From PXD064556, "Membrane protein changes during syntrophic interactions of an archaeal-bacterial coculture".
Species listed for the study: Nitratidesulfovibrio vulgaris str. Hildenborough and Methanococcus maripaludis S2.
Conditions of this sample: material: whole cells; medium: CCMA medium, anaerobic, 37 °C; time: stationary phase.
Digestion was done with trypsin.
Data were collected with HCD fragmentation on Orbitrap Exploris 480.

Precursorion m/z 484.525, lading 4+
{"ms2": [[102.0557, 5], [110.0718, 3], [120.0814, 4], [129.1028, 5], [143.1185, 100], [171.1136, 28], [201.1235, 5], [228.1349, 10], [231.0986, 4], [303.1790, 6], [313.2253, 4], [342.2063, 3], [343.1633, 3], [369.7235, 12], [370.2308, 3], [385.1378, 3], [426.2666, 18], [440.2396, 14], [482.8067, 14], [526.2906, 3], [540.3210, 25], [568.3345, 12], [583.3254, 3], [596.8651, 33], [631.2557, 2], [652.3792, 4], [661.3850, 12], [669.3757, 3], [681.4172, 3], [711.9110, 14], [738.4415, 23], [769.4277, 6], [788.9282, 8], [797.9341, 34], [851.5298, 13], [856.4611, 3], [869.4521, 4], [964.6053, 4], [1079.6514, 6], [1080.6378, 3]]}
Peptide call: GIGLGDTELDILGIKHAGR
P(correct): 0.99
Mods: none | Chemical formula: C84H143N25O27 | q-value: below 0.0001 | From protein: glutamate synthase (NADPH) (DVU_1823, Q72B16) | Position in protein: 489-507 | Taxon: Nitratidesulfovibrio vulgaris | Precursor neutral mass: 1934.071 Da
Matched peaks: immonium E 102.0557, immonium H 110.0718, a2 143.1185, b2 171.1136, b3 228.1349, int. TE 231.0986, y3 303.1790, int. LDI 342.2063, int. GLGD 343.1633, y7^2 369.7235, y8^2 426.2666, y4 440.2396, y9^2 482.8067, y10^2 540.3210, y5 568.3345, y11^2 596.8651, y12-18^2 652.3792, y12^2 661.3850, y6 681.4172, y13^2 711.9110, y7 738.4415, y14^2 769.4277, y15-18^2 788.9282, y15^2 797.9341, y8 851.5298, y9 964.6053